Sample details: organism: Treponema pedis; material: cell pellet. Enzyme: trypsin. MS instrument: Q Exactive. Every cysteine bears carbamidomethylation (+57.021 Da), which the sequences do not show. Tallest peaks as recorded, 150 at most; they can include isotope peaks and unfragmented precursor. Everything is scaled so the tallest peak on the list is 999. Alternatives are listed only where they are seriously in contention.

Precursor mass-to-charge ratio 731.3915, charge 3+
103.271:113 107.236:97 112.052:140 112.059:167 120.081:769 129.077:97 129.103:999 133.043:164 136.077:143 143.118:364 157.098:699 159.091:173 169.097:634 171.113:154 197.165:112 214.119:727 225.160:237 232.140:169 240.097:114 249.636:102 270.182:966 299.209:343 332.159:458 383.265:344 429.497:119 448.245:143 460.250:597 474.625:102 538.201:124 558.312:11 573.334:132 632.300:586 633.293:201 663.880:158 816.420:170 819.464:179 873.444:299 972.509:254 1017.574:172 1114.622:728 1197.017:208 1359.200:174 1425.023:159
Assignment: GVGLPAYWFSPPTVFLQGQK
Probability: 90%
Alternatives: -
Modifications: none | Monoisotopic mass: 2191.1466 Da | Mass error: +2.8 ppm | Bond coverage: 7 of 19 | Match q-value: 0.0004 | Protein: Oligopeptide ABC transporter substrate-bindingprotein (TPE_2092, S6A4N0) | Position in protein: 328-347
Labelled peaks: 129.103 (a(2)) | 270.182 (int VGL) | 120.081 (F immonium) | 1114.622 (y(10)) | 214.119 (b(3)) | 157.098 (b(2)) | 169.097 (int PA) | 460.250 (y(4)) | 332.159 (int PAY) | 143.118 (int GL-28) | 819.464 (y(7)) | 159.091 (W immonium) | 1017.574 (y(9)) | 171.113 (int GL) | 136.077 (Y immonium) | 573.334 (y(5))
Likely co-fragmented peptide: STCMPVMGVAAIVGLAGDVEGR, 3+, precursor 730.70. Ions: 232.140 (y(2)) | 632.300 (y(6)) | 816.420 (y(8)) | 873.444 (y(9)) | 972.509 (y(10))